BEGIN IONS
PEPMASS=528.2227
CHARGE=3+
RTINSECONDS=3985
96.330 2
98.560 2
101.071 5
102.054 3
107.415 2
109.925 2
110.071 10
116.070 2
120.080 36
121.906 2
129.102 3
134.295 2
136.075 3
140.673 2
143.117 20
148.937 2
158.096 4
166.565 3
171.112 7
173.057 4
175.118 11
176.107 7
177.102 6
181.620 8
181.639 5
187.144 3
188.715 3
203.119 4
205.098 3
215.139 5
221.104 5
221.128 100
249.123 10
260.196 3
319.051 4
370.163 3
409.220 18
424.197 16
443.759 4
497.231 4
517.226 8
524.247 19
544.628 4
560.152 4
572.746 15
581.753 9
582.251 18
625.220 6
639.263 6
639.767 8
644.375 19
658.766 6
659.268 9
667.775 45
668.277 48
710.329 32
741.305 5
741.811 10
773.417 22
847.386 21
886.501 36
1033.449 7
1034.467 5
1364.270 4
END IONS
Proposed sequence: TFGDEGEHWDSFR, 99%
Modified residues: none; Molecular formula: C70H91N19O24; Calculated mass: 1581.6484 Da; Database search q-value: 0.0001; Stretches of unproven order: G6-E7, S11-F12
Peak annotations:
mz,ion
102.054,immonium E
110.071,immonium H
120.080,immonium F
173.057,int. GD
175.118,y_1+
177.102,int. FG-CO
205.098,int. FG
221.128,a_2+
249.123,b_2+
409.220,y_3+
424.197,y_6++
517.226,y_8++
524.247,y_4+
572.746,y_9-H2O++
581.753,y_9++
639.263,y_10++
639.767,y_10++ isotope
658.766,y_11-H2O++
659.268,y_11-NH3++
667.775,y_11++
668.277,y_11++ isotope
710.329,y_5+
741.305,y_12++
847.386,y_6+
1033.449,y_8+

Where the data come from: This one is from Arabidopsis thaliana. Recorded for this sample: genotype: DCS1 overexpression (YFP tag); treatment: immunoprecipitation bait DCS1 (YFP tag). Protease: trypsin. The peptide ions were fragmented by HCD; the mass spectrometer was Orbitrap Fusion.